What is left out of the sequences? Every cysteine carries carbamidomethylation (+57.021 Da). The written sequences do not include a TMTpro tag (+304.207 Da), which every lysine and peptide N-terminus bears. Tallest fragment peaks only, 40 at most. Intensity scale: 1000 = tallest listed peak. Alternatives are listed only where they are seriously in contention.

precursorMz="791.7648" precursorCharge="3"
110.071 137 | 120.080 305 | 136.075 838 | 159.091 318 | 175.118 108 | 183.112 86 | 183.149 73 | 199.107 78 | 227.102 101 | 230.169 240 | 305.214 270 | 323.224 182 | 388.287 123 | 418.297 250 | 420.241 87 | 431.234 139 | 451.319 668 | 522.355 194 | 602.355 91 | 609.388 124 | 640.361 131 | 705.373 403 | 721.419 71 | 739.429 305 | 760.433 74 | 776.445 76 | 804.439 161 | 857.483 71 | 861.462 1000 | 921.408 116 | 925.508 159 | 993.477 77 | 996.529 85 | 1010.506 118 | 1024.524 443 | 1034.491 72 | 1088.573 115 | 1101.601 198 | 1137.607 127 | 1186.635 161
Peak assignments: [(136.08, "Imm-Y"), (305.21, "cleaved tag"), (420.24, "b(1)"), (451.32, "y(1)"), (522.36, "y(2)"), (609.39, "y(3)"), (705.37, "b(4)"), (776.45, "a(5)"), (804.44, "b(5)"), (861.46, "b(6)"), (993.48, "y(7)-NH3"), (996.53, "a(7)"), (1010.51, "y(7)"), (1024.52, "b(7)"), (1137.61, "b(8)")]
Best match: N(deam)DLGVGYLLLGDNDSAK, very high
Chemical formula: C92[13C]14H171N21[15N]4O35
Monoisotopic mass: 2372.2721 Da
Mass error: +0.2 ppm
Bonds covered: 10 of 16
Protein match: Aspartyl/asparaginyl beta-hydroxylase (Asph, Q8BSY0)
Position in protein: 441-457
Precursor neutral mass: 2372.273 Da

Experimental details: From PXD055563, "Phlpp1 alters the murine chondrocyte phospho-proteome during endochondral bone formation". This sample is of Mus musculus origin. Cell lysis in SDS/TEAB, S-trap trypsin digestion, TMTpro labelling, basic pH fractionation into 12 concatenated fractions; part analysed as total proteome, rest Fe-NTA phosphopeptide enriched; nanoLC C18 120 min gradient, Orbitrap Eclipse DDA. The sample: material: chondrocytes; extract: total protein (unenriched); fraction: 02. Enzymatic digestion was performed using trypsin.